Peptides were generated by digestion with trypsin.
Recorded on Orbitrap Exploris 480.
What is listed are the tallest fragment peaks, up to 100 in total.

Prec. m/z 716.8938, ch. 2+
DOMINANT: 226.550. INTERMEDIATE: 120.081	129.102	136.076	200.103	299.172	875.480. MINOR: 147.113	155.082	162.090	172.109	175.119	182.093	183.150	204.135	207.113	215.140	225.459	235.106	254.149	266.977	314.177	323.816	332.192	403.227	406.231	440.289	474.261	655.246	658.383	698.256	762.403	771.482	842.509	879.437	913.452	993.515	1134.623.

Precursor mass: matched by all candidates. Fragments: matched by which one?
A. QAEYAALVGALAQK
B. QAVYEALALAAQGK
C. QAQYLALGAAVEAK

Option: B; peptide: QAVYEALALAAQGK. Matches among the b and y ions: 2 for A, 11 for B and 2 for C.

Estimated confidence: 0.99
Peak annotations: immonium Y at 136.076, b3 at 299.172, y1-H2O at 129.102, b2 at 200.103, a2 at 172.109, y11 at 1134.623, y4 at 403.227, y9 at 842.509, y7 at 658.383, y2 at 204.135, b2-H2O at 182.093, y5 at 474.261, y8 at 771.482, y3 at 332.192, y1 at 147.113